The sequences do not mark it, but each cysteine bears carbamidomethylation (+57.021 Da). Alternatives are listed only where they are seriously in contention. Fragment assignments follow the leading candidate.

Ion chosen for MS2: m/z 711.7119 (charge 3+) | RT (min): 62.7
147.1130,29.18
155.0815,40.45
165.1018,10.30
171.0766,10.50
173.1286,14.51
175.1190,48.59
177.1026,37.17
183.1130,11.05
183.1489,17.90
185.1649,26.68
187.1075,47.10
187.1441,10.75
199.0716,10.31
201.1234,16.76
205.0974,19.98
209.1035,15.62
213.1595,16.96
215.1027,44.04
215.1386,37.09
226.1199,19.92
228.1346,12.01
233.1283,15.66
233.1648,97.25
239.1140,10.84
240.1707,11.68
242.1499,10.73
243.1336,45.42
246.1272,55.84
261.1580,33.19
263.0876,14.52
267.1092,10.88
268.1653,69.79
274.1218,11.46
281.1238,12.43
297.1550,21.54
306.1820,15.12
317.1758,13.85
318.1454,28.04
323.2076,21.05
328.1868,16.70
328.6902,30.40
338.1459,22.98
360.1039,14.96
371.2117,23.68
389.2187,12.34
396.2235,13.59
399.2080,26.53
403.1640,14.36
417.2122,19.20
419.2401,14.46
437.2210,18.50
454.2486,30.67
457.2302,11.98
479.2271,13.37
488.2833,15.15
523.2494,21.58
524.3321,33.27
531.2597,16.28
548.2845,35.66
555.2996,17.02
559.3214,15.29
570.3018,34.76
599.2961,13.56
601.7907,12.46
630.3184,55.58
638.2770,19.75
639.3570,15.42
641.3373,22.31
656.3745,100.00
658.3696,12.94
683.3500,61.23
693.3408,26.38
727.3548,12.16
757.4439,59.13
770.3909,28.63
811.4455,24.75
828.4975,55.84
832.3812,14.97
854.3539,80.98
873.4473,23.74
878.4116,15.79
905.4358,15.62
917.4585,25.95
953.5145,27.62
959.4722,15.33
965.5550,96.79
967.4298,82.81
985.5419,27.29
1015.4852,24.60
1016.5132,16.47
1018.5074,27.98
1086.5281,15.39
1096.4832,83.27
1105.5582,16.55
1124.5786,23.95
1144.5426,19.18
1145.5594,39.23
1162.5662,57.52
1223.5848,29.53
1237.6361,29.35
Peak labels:
y1+: 147.1130
y2+: 261.1580
b2+: 215.1386
b4+: 417.2122
b5+: 531.2597
b9+: 917.4585
y6-H2O+: 656.3745
y6-H2O++: 328.6902
b3-H2O+: 268.1653
b4-H2O+: 399.2080
b10-NH3+: 1015.4852
a2+: 187.1441
a4+: 389.2187
Potential peptides: {"TLAMNATTLDINLSQTLANK": "strong"}
Theoretical neutral mass: 2132.1147 Da
Intensity explained: 16%
Bond coverage: 6 of 19
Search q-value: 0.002

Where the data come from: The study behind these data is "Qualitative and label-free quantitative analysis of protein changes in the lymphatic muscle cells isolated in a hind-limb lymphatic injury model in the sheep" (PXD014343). Taxonomy: Ovis aries. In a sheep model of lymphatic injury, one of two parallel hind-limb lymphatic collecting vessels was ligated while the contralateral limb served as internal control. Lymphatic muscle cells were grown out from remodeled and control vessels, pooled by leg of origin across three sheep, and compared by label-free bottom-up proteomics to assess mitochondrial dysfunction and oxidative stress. Primary lymphatic muscle cells (passages 5-7) lysed in 8 M urea/2% SDS/ammonium bicarbonate, sonicated, reduced, alkylated, trypsin digested; label-free LC-MS/MS on Q Exactive Plus (spectral counting and MS1 area). Experimental condition: material: primary lymphatic muscle cells (cultured); medium: DMEM high glucose with 10% fetal bovine serum; pooling: cells pooled from three sheep by leg of origin. The peptides come from proteins digested with trypsin.